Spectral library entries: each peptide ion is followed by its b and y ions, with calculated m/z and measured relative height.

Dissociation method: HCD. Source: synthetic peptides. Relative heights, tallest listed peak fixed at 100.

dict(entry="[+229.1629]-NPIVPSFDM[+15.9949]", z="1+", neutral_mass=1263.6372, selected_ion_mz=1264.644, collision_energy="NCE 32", mz_array=[281.08,344.21,428.15,441.27,554.35,612.23,653.42,711.30,837.50,921.44,984.57,1099.60], intensity_array=[2,33,2,12,77,19,100,3,3,2,2,4], label=["y2","b1","y3","b2","b3","y5","b4","y6","b6","y8","b7","b8"])

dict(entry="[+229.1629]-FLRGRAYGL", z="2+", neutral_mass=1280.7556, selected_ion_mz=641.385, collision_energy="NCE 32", mz_array=[132.10,189.12,352.19,377.24,430.28,453.27,465.80,490.32,547.33,575.84,579.32,636.35,646.42,792.45,905.53], intensity_array=[6,20,9,39,100,17,34,12,45,97,9,73,40,8,17], label=["y1","y2","y3","b1","b5++","y8++","b6++","b2","b7++","b8++","y5","y6","b3","y7","y8"])

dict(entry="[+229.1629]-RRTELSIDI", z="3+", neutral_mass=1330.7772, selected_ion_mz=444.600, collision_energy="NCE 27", mz_array=[132.10,247.13,386.73,443.28,486.79,543.34,600.85], intensity_array=[15,12,2,1,16,20,100], label=["y1","y2","b4++","b5++","b6++","b7++","b8++"])